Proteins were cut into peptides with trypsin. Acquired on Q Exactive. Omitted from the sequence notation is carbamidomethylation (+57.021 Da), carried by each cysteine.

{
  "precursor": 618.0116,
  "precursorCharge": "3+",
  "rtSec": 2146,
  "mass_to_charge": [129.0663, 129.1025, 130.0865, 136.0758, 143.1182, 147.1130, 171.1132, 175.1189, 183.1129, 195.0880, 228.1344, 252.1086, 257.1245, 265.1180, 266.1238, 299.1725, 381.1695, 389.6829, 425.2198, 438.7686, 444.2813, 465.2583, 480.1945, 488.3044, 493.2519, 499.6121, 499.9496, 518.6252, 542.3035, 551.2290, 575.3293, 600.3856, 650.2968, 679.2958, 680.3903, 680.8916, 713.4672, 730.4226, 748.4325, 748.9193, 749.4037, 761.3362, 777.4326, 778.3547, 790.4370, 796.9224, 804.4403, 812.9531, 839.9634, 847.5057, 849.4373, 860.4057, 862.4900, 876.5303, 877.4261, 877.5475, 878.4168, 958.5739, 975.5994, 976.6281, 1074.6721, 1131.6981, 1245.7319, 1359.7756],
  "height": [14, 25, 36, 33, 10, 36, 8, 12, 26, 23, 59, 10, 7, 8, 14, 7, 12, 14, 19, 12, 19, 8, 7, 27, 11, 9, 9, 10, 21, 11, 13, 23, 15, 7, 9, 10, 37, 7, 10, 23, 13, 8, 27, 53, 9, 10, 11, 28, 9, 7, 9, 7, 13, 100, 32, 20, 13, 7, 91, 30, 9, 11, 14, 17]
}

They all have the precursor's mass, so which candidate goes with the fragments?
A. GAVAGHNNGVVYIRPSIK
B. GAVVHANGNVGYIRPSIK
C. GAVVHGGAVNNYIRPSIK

GAVAGHNNGVVYIRPSIK, listed as A. b and y ion matches: 25 for A, 11 for B and 11 for C.

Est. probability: 99%
Peaks accounted for: {"147.1130": "y(1)", "444.2813": "y(4)", "600.3856": "y(5)", "713.4672": "y(6)", "876.5303": "y(7)", "438.7686": "y(7)^2+", "975.5994": "y(8)", "488.3044": "y(8)^2+", "1074.6721": "y(9)", "1131.6981": "y(10)", "1245.7319": "y(11)", "1359.7756": "y(12)", "680.3903": "y(12)^2+", "748.9193": "y(13)^2+", "777.4326": "y(14)^2+", "812.9531": "y(15)^2+", "542.3035": "y(15)^3+", "862.4900": "y(16)^2+", "575.3293": "y(16)^3+", "129.0663": "b(2)", "228.1344": "b(3)", "299.1725": "b(4)", "493.2519": "b(6)", "778.3547": "b(9)", "389.6829": "b(9)^2+", "877.4261": "b(10)", "796.9224": "b(16)^2+", "129.1025": "y(1)-18", "130.0865": "y(1)-17", "958.5739": "y(8)-17", "804.4403": "y(15)-17^2+", "761.3362": "b(9)-17", "381.1695": "b(9)-17^2+", "860.4057": "b(10)-17", "465.2583": "a(6)", "849.4373": "a(10)", "143.1182": "int. AV-28", "171.1132": "int. AV", "195.0880": "int. GH", "252.1086": "int. HN", "266.1238": "int. AGH", "136.0758": "immonium Y", "680.8916": "y(12)^2+ M+1"}